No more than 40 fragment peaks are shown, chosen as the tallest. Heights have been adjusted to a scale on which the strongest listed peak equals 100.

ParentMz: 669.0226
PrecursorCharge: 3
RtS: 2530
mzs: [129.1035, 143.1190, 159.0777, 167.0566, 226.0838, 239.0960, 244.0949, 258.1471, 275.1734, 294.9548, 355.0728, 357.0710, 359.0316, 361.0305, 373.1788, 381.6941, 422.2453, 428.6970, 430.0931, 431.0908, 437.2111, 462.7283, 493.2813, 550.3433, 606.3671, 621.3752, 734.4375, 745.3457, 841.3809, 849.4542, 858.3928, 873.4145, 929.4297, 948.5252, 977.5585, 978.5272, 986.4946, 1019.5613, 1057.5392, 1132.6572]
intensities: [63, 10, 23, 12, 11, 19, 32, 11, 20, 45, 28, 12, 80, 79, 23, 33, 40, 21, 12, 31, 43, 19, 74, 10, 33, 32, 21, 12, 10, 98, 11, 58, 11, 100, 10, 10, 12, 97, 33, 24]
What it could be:
- KTGESQNQLAVDQIAFQK, 99%
Mods: none | Matched intensity: 62% | Bond coverage: 9 of 17 | Protein match: Fanconi anemia group D2 protein (FANCD2, Q9BXW9) | Position in protein: 60-77 | Order not fixed by the main ion series: K1-N7, D12-Q13, Q17-K18
Matched peaks: 948.53 y8; 849.45 y7; 1019.56 y9; 493.28 y4; 129.10 y1-H2O; 873.41 b8; 437.21 b8 2+; 422.25 y3; 606.37 y5; 1057.54 b10; 244.09 internal DQ; 1132.66 y10; 159.08 internal TG; 373.18 b7 2+; 428.70 b8-NH3 2+; 275.17 y2; 986.49 b9; 745.35 b7; 258.15 y2-NH3

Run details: The sample comes from Homo sapiens. The experiment used HCD for fragmentation.